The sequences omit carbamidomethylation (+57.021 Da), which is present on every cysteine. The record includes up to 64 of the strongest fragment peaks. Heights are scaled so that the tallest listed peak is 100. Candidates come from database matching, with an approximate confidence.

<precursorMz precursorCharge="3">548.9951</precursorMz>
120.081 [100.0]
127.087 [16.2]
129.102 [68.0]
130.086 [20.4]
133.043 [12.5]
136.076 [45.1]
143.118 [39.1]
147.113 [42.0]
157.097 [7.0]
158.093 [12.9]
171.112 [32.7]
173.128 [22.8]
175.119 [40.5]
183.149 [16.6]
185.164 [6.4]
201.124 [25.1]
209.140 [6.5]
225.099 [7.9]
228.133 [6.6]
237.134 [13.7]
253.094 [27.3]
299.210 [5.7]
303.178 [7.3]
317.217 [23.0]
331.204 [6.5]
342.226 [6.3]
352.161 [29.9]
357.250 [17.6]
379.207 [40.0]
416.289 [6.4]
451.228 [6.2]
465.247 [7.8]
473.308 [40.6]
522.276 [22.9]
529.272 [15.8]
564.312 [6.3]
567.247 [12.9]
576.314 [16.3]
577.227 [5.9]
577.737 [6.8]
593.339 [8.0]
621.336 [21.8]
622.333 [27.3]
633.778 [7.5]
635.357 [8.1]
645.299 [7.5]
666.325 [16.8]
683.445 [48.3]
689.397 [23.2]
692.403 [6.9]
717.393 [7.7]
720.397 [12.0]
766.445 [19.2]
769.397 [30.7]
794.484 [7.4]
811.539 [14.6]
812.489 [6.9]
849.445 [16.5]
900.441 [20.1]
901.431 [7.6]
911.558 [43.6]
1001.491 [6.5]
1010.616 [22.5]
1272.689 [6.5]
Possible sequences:
- IGLVDHVVEPIGVGIK (near certain, 99%)
Formula: C76H129N19O21; Monoisotopic mass: 1643.9610 Da; Observed mass: 1643.963 Da
Annotation: 129.102 [y1-H2O], 130.086 [y1-NH3], 143.118 [a2], 147.113 [y1], 171.112 [b2], 299.210 [y3-H2O], 317.217 [y3], 342.226 [y7 2+], 352.161 [internal-VDH], 416.289 [y4], 451.228 [internal-VDHV], 465.247 [internal-LVDH], 473.308 [y5], 635.357 [b6], 683.445 [y7], 766.445 [y15 2+], 794.484 [y8-H2O], 812.489 [y8], 911.558 [y9], 1010.616 [y10]

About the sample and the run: Source species: Dreissena polymorpha. Proteolytic enzyme: trypsin. Acquired on Q Exactive HF.